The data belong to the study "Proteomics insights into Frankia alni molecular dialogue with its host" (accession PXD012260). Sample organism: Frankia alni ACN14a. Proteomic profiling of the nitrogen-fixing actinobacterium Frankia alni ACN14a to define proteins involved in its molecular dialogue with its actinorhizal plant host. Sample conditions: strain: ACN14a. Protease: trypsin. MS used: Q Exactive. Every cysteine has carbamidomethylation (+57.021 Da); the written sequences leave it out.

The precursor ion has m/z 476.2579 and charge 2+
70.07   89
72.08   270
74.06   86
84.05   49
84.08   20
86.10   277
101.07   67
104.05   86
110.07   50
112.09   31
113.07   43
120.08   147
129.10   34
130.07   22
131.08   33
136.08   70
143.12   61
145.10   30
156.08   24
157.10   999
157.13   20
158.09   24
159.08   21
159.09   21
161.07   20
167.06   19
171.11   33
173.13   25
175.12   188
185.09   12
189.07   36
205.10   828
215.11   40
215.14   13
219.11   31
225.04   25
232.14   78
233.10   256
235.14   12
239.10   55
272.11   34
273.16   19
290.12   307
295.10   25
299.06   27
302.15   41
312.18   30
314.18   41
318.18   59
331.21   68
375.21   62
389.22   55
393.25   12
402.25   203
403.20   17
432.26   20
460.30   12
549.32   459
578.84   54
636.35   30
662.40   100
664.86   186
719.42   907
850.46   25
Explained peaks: y(1) +R (175.12), y(2) +G (232.14), y(3) +V (331.21), y(4) +A (402.25), y(5) +F (549.32), y(6) +L (662.40), y(7) +G (719.42), y(8) +M (850.46), b(2) +TM (233.10), b(3) +G (290.12), b(4) +L (403.20), y(1)-NH3 (158.09), y(2)-NH3 (215.11), y(3)-NH3 (314.18), b(3)-H2O (272.11), a(1) (74.06), a(2) (205.10), a(4) (375.21), internal VG-CO (129.10), internal GL-CO (143.12), internal VG (157.10), internal MG-CO (161.07), internal GL (171.11), internal MG (189.07), internal FA (219.11), internal MGL (302.15), internal GLF (318.18), internal GLFA (389.22), imm. V (72.08), imm. L/I (86.10), imm. M (104.05), imm. R-NH3 (112.09), imm. F (120.08)
Match: TMGLFAVGR
Confidence: 99%
Chemical formula: C42H70N12O11S | Theoretical neutral mass: 950.5008 Da | Mass error: +0.5 ppm | Bonds covered: 8 of 8 | Measured neutral mass: 950.501 Da | Residues whose order the peaks leave open: none